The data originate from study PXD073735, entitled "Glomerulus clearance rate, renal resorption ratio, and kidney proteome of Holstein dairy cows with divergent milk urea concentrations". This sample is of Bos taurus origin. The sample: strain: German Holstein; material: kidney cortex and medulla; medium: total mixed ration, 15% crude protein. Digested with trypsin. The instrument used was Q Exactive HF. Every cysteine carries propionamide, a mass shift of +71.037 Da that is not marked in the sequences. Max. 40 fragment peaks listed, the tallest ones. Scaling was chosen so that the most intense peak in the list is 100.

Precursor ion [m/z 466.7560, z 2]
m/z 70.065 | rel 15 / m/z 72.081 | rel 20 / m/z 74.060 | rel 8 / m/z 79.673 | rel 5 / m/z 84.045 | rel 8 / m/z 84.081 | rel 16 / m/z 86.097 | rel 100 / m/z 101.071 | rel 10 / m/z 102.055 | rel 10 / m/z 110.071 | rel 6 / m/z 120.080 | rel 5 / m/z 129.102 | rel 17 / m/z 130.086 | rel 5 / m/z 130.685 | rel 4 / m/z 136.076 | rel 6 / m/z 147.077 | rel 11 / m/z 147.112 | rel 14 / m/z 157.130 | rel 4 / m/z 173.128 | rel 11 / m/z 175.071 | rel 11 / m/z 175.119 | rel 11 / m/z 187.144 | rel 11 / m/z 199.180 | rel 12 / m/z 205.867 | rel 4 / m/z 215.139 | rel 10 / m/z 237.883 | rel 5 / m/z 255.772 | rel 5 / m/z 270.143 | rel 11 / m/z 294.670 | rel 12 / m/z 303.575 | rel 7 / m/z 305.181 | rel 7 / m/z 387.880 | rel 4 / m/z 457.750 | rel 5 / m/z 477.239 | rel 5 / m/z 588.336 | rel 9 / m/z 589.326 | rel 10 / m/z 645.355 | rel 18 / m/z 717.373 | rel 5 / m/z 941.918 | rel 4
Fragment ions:
70.07 P immonium
72.08 V immonium
84.08 K-NH3 immonium
86.10 L/I immonium
129.10 y1-H2O
130.09 y1-NH3
147.08 a2
147.11 y1
175.07 b2
270.14 b3-H2O
294.67 y6++
305.18 y3
457.75 prec-H2O++
588.34 y6
645.36 y7
Best hit: SSLGPSVSAK (0.98)
Precursor error: -0.0 ppm
Explained intensity: 61%
Backbone bonds with an ion: 5 of 9
Protein: Trafficking protein particle complex subunit 9 (TRAPPC9, Q32PH0)
Precursor neutral mass: 931.497 Da
Order taken from the database: P5-V7, S8-A9